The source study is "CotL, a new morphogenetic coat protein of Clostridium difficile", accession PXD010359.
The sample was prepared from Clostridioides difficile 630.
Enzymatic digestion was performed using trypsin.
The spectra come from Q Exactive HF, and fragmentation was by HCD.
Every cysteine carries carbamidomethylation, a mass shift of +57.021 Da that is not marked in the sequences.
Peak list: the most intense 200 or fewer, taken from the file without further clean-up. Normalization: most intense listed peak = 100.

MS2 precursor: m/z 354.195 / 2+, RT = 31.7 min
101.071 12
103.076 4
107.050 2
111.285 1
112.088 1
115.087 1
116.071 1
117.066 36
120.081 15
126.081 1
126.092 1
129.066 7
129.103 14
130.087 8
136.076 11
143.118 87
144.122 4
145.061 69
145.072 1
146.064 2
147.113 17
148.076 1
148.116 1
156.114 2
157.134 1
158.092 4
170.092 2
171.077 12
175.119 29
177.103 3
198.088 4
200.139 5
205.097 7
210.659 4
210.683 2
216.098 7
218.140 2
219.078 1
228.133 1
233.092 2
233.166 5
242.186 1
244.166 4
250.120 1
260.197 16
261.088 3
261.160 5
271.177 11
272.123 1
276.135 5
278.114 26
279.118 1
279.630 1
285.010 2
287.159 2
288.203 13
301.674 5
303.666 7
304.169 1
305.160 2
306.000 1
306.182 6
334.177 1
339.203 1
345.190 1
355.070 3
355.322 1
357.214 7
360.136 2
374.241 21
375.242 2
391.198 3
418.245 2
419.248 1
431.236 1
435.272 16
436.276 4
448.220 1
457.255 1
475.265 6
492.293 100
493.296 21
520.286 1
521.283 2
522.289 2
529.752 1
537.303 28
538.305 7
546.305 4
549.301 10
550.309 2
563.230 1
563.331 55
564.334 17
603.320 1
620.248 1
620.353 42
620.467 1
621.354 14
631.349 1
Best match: SGAGFLR (firm)
Monoisotopic mass: 706.3762 Da | Bond coverage: 6 of 6 | Source protein: 3-deoxy-D-arabino-heptulosonate 7-phosphate synthase (aroF1, Q187E1) | Location: 120-126 | Precursor neutral mass: 706.375 Da
Peaks accounted for:
| m/z | ion |
|---|---|
| 175.119 | y1 +R |
| 288.203 | y2 +L |
| 435.272 | y3 +F |
| 492.293 | y4 +G |
| 563.331 | y5 +A |
| 620.353 | y6 +G |
| 145.061 | b2 +SG |
| 216.098 | b3 +A |
| 158.092 | y1-NH3 |
| 271.177 | y2-NH3 |
| 418.245 | y3-NH3 |
| 475.265 | y4-NH3 |
| 546.305 | y5-NH3 |
| 603.320 | y6-NH3 |
| 198.088 | b3-H2O |
| 117.066 | a2 |
| 345.190 | precursor-H2O^2 |
| 101.071 | int(GA-CO) |
| 129.066 | int(GA) |
| 177.103 | int(GF-CO) |
| 205.097 | int(GF) |
| 233.166 | int(FL-CO) |
| 261.160 | int(FL) |
| 276.135 | int(AGF) |
| 112.088 | Imm-R-NH3 |
| 120.081 | Imm-F |
| 146.064 | b2 M+1 |
| 419.248 | y3-NH3 M+1 |
| 436.276 | y3 M+1 |
| 493.296 | y4 M+1 |
| 564.334 | y5 M+1 |
| 621.354 | y6 M+1 |